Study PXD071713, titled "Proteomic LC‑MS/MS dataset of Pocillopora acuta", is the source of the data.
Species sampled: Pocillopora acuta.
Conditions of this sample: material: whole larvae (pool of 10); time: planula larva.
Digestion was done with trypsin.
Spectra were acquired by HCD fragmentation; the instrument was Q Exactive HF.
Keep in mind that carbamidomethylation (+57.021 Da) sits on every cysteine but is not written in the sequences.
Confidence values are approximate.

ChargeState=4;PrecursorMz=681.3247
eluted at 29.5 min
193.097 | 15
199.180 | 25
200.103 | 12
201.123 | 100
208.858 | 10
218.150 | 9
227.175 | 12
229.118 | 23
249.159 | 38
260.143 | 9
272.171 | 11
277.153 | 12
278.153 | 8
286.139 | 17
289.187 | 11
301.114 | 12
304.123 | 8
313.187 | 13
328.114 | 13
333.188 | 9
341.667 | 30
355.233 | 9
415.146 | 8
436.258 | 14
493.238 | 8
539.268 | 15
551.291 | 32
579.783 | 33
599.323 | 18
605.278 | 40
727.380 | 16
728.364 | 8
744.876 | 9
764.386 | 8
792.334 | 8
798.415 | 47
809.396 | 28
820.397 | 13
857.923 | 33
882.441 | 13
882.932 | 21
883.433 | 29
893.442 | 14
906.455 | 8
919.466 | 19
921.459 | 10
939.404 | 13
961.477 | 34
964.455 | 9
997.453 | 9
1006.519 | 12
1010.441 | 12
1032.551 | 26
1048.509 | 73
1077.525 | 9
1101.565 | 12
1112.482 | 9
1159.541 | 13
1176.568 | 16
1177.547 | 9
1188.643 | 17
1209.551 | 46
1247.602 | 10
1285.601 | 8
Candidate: DIGYNGEMKPPPTLPDDSLPHDASR (prob. 90%)
Calculated monoisotopic mass: 2721.2704 Da; Protein match: Aminotransferase class V domain-containing protein (PMEA_00034524, A0AAU9Y284); Precursor neutral mass: 2721.270 Da; Order not shown by the fragments: D1-I2, Y4-K9, P11-L14, P15-D17, S18-L19, P20-D22, A23-R25
Identified fragments: 201.123 = a2, 229.118 = b2, 286.139 = b3, 301.114 = int(NGE), 328.114 = int(PDD), 333.188 = y3, 341.667 = y6^2, 415.146 = int(PDDS), 605.278 = y11^2, 809.396 = y15^2, 857.923 = y16^2, 882.441 = y8, 1209.551 = y11